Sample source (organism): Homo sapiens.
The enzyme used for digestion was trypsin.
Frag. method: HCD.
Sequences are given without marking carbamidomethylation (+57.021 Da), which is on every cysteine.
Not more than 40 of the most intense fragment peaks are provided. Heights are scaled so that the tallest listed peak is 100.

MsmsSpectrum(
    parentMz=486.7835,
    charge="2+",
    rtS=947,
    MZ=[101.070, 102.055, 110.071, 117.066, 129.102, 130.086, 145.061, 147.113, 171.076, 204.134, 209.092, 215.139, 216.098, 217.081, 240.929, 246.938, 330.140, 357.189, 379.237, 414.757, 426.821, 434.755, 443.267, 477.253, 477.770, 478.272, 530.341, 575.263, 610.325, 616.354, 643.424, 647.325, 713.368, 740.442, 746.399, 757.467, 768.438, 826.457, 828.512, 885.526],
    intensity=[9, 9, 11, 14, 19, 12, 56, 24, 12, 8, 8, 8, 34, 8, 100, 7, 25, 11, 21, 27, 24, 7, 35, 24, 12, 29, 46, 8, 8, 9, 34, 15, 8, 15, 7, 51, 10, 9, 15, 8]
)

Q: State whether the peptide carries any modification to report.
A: No reportable modification.

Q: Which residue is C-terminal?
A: K = lysine.

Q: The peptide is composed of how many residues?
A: Length: 9 residues.

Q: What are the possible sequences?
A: SGANINRIK, 99%

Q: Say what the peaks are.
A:
117.07: a_2
129.10: y_1-H2O
130.09: y_1-NH3
145.06: b_2
147.11: y_1
216.10: b_3
330.14: b_4
357.19: b_7++
379.24: y_6++
414.76: y_7++
434.76: y_8-NH3++
443.27: y_8++
478.27: p-NH3++
530.34: y_4
643.42: y_5
713.37: b_7
740.44: y_6-NH3
757.47: y_6
826.46: b_8
828.51: y_7
885.53: y_8

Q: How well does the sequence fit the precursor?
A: The deviation from the calculated m/z of 486.7829 is +1.3 ppm.

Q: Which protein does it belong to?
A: Vigilin (HDLBP, Q00341), residues 454 to 462.